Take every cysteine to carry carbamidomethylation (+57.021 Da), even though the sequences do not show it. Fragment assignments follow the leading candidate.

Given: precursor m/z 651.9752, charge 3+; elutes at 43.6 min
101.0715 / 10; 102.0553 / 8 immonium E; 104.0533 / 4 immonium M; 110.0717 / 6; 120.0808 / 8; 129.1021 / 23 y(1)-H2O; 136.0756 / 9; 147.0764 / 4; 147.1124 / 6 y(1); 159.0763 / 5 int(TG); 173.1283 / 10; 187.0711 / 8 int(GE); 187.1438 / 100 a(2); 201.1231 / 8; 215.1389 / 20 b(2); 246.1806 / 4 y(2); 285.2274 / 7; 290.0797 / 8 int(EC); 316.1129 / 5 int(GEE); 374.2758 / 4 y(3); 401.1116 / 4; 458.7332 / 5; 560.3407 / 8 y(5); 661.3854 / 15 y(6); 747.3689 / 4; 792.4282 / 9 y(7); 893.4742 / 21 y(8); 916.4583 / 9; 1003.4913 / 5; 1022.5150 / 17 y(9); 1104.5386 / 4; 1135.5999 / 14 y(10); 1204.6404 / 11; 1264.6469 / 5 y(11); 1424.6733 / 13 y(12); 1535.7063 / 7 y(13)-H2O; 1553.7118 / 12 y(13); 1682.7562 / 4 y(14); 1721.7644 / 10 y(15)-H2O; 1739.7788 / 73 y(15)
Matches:
* TLGEECELETMTGEKVK - 0.99
Modifications: only the fixed ones; Theoretical neutral mass: 1952.9071 Da; Mass error: -1.7 ppm; Matched intensity: 80%; Backbone bonds with an ion: 14 of 16; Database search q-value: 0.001; Source protein: Fatty acid-binding protein, liver (Fabp1, P12710); Protein positions: 64-80; Species: Mus musculus; Neutral mass: 1952.904 Da

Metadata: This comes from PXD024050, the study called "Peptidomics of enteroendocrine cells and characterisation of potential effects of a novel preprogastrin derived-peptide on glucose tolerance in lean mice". Taxonomy: Mus musculus. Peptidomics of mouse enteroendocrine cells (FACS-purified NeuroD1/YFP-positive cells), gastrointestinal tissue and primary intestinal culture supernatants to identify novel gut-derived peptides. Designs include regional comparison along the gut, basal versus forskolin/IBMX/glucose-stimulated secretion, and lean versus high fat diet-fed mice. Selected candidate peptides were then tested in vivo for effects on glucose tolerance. No protease step here; the peptides were measured undigested. What were the spectra measured on? Q Exactive.